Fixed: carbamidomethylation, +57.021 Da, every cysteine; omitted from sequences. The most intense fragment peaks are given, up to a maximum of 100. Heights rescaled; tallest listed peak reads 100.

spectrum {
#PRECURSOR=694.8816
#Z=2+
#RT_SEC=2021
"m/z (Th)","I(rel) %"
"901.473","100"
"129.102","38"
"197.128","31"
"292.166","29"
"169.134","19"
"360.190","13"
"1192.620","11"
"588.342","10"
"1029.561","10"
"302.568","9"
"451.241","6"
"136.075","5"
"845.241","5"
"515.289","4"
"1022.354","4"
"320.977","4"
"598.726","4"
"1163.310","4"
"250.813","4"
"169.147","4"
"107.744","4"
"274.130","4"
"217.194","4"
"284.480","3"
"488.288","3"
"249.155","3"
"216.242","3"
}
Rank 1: PVYKPTDAAVATR
Confidence in the match: fair, 80%
Measured neutral mass: 1387.749 Da
Interpreted peaks: 136.075 Imm-Y | 169.134 a2 | 197.128 b2 | 292.166 internal YK | 360.190 b3 | 451.241 y9 2+ | 488.288 b4 | 515.289 y10 2+ | 588.342 y6 | 901.473 y9 | 1029.561 y10 | 1192.620 y11

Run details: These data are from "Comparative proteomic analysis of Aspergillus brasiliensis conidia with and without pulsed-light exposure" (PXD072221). The analysed material came from Aspergillus brasiliensis CBS 101740. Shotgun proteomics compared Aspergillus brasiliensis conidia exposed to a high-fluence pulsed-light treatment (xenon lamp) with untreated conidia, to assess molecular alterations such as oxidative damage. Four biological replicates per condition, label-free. Sample details: strain: CBS 101740; material: conidia; treatment: untreated control; dose: 0 J/cm2. Proteolysis was carried out with trypsin. The mass spectrometer was Q Exactive HF.